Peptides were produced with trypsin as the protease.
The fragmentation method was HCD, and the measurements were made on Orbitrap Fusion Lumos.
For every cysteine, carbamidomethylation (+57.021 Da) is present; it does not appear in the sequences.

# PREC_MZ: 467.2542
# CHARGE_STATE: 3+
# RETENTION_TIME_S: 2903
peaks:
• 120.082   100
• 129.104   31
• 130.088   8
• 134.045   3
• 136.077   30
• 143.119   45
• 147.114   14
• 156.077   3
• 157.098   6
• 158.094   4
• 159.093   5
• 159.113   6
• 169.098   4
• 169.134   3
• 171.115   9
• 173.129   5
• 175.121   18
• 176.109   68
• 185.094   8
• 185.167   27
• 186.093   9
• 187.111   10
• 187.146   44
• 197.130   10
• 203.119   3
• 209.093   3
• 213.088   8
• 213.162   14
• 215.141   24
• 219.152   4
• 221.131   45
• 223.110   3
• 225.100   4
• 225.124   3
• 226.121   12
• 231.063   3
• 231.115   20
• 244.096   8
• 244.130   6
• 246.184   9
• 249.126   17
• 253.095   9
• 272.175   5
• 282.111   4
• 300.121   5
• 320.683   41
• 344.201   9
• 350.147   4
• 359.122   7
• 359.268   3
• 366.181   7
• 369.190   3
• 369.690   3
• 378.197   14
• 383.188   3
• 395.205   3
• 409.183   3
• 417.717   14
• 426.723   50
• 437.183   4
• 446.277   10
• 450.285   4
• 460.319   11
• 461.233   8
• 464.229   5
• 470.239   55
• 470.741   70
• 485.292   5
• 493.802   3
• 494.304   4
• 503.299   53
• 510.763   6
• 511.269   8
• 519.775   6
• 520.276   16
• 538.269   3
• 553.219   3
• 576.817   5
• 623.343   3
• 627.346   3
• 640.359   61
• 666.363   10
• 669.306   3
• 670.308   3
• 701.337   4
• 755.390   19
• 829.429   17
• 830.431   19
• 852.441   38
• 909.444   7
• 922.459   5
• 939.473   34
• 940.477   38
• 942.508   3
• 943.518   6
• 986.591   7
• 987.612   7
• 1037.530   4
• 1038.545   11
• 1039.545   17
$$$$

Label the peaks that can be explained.
120.082 imm. F
157.098 internal SP-CO
158.094 y1-NH3
159.113 internal VS-CO
169.098 internal VS-H2O
175.121 y1
185.094 internal SP
185.167 internal IV-CO
187.111 internal VS
187.146 internal TI-CO
197.130 internal TI-H2O
213.088 internal PD
213.162 internal IV
215.141 internal TI
221.131 a2
225.100 internal DH-CO
231.115 b2-H2O
249.126 b2
253.095 internal DH
282.111 internal SPD-H2O
300.121 internal SPD
320.683 y6++
344.201 b3-H2O
350.147 internal PDH
369.190 y7-H2O++
378.197 y7++
417.717 y8-H2O++
426.723 y8++
437.183 internal SPDH
446.277 y4
461.233 y9-H2O++
470.239 y9++
485.292 y5-H2O
503.299 y5
519.775 y10++
640.359 y6
755.390 y7
852.441 y8
939.473 y9
940.477 y9 M+1
1038.545 y10

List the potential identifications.
FTIVSPDHGGTIR
ID confidence: confident
Probable co-eluting peptide: VDDQIYSEFRK [z=3] - y1 147.114, y3 450.285, y5 666.363, y6 829.429, y7 942.508